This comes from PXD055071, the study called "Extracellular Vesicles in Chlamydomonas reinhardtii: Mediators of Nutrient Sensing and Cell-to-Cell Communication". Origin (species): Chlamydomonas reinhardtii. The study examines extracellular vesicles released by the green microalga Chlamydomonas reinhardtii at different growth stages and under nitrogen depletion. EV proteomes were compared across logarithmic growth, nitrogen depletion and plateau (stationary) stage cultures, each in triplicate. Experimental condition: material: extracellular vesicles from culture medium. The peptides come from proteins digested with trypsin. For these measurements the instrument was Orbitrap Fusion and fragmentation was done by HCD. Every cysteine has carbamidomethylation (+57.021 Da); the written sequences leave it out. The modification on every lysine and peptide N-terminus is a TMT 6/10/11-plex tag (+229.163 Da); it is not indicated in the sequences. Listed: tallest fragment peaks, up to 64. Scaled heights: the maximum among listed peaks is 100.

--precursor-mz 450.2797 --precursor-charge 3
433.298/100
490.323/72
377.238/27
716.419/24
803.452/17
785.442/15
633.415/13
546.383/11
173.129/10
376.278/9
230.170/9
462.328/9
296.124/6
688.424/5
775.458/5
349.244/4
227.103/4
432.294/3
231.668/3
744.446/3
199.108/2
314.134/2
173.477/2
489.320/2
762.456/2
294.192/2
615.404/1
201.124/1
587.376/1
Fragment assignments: 173.129 internal SI-CO; 199.108 internal PE-CO; 201.124 internal SI; 227.103 internal PE; 230.170 tag ion; 296.124 internal PES-H2O; 314.134 internal PES; 349.244 a1; 376.278 y1; 377.238 b1; 433.298 y2; 462.328 a2; 490.323 b2; 546.383 y3; 587.376 b3; 615.404 y4-H2O; 633.415 y4; 688.424 a4; 716.419 b4; 744.446 y5-H2O; 762.456 y5; 775.458 a5; 785.442 b5-H2O; 803.452 b5
Candidate: FIPESIGK
Confidence: near certain, 99%
Modifications: only the fixed ones; Chemical formula: C58[13C]8H107N11[15N]2O16; Error: +0.4 ppm; Intensity explained: 97%; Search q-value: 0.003; Source protein: Small ribosomal subunit protein eS1 (CHLREDRAFT_168484, A8HS48); Organism: Chlamydomonas reinhardtii; Order not fixed by the main ion series: none